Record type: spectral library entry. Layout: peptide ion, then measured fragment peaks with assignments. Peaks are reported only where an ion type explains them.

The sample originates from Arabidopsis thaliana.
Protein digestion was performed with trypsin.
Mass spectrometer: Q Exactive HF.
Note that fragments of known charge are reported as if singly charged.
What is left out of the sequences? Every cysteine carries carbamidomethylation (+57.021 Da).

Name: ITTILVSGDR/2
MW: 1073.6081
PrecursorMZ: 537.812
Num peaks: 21
86.097 100 Imm-L/I
117.066 3 internal-SG-28
145.060 5 internal-SG
159.113 22 internal-VS-28
175.119 14 y1
187.108 16 internal-VS
187.144 25 a2
197.128 12 b2-18
199.180 23 internal-IL-28
215.139 21 b2
227.175 10 internal-IL
298.176 22 b3-18
316.186 5 b3
347.166 4 y3
429.269 4 b4
434.199 18 y4
533.267 26 y5
646.352 39 y6
759.440 16 y7
860.484 27 y8
961.533 8 y9
Est. probability: 99%

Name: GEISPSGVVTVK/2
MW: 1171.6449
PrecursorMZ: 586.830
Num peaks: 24
84.045 4 Imm-E-18
84.081 5 Imm-K-17
86.097 65 Imm-L/I
129.102 15 y1-18
130.086 4 y1-17
147.113 11 y1
157.097 4 internal-GV
159.077 13 a2
173.128 7 internal-IS-28
183.113 5 internal-IS-18
185.092 4 internal-SP
187.071 30 b2
201.123 19 internal-IS
246.182 4 y2
272.162 5 a3
300.155 16 b3
347.229 6 y3
387.189 13 b4
440.247 5 internal-PSGVV
446.297 5 y4
689.419 9 y7
786.472 100 y8
873.505 48 y9
986.589 6 y10
Est. probability: 99%

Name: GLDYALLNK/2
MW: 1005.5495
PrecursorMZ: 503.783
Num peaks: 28
84.081 31 Imm-K-17
86.097 100 Imm-L/I
88.040 4 Imm-D
129.102 55 y1-18
130.086 18 y1-17
136.076 18 Imm-Y
143.118 100 a2
147.113 24 y1
171.113 41 b2
200.139 10 internal-LN-28
201.123 4 internal-LD-28
228.134 4 internal-LN
229.118 5 internal-LD
244.130 4 y2-17
244.165 9 y4^2+
251.102 11 internal-DY-28
261.156 23 y2
279.098 5 internal-DY
286.139 21 b3
348.192 4 internal-YAL
350.134 15 internal-DYA
374.239 15 y3
463.219 11 internal-LDYA
487.324 10 y4
558.361 19 y5
721.424 13 y6
836.450 28 y7
1006.553 20 parent
Est. probability: 99%

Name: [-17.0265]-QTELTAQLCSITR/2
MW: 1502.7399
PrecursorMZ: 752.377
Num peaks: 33
173.092 5 internal-TA
175.119 12 y1
187.144 8 internal-LT-28
197.128 7 internal-LT-18
200.103 3 internal-AQ
213.087 9 b2
215.139 13 internal-LT
243.133 6 internal-EL
276.166 20 y2
301.150 6 internal-TAQ
324.119 18 b3-18
342.129 43 b3
389.250 6 y3
427.218 15 a4
437.201 3 b4-18
455.214 25 b4
476.283 23 y4
538.250 58 b5-18
556.261 45 b5
609.287 29 b6-18
627.301 7 b6
636.313 60 y5
737.342 5 b7-18
749.397 66 y6
859.442 7 y7-18
860.432 7 y7-17
868.446 7 b8
877.455 81 y7
931.470 7 y8-17
948.493 100 y8
1032.512 6 y9-17
1049.540 76 y9
1162.618 10 y10
Est. probability: 99%